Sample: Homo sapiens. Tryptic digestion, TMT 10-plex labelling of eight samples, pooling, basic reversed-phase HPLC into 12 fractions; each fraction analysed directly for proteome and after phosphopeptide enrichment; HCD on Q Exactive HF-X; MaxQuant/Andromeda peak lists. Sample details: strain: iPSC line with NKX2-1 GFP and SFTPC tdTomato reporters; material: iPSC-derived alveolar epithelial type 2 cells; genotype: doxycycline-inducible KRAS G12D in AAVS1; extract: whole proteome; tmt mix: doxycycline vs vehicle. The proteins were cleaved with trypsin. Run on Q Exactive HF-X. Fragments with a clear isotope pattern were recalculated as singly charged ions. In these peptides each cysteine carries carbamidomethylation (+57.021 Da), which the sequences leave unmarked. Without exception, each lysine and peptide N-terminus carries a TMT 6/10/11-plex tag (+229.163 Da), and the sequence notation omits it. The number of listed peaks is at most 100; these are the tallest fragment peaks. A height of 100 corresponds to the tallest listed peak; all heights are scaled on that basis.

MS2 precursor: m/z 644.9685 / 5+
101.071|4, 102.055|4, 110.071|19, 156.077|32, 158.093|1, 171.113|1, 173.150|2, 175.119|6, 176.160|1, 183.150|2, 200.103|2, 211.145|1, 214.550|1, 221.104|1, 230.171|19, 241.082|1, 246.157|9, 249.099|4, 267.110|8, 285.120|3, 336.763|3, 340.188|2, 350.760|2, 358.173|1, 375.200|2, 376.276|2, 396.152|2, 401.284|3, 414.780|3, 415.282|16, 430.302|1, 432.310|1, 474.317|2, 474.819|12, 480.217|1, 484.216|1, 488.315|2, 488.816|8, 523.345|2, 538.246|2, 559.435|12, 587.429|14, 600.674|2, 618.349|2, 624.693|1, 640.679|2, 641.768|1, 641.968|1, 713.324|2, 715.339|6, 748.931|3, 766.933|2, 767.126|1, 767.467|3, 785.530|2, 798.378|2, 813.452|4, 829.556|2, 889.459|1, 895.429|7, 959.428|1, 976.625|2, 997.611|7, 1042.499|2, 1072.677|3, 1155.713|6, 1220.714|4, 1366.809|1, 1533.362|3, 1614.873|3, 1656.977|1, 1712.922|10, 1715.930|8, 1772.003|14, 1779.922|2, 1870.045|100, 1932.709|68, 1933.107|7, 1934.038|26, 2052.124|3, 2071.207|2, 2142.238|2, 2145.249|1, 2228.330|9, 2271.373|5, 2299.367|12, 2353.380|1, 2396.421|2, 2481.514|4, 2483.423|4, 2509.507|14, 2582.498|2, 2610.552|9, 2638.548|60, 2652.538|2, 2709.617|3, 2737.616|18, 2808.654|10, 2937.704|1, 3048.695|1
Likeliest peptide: KPTPDKCAADVKAPLEVAQEH
Probability: 99%
Molecular formula: C131[13C]16H242N32[15N]4O41S | Calculated mass: 3219.8097 Da | Precursor mass error: -1.1 ppm | Backbone bonds with an ion: 14 of 20 | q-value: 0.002 | Protein: Pyridoxal phosphate homeostasis protein (PLPBP, O94903) | Protein's organism: Homo sapiens
Ion assignments: {"101.071": "imm(Q)", "102.055": "imm(E)", "110.071": "imm(H)", "156.077": "y(1)", "230.171": "cleaved tag", "267.110": "y(2)-H2O", "285.120": "y(2)", "340.188": "PLE internal", "396.152": "y(3)-NH3", "484.216": "y(4)", "559.435": "a(1)", "587.429": "b(1)", "767.126": "b(13)+++", "785.530": "b(3)", "997.611": "b(5)", "1656.977": "b(9)", "1772.003": "b(10)", "2228.330": "b(12)", "2271.373": "a(13)", "2299.367": "b(13)", "2396.421": "b(14)", "2481.514": "a(15)", "2509.507": "b(15)", "2610.552": "a(16)", "2638.548": "b(16)", "2709.617": "a(17)", "2737.616": "b(17)", "2808.654": "b(18)"}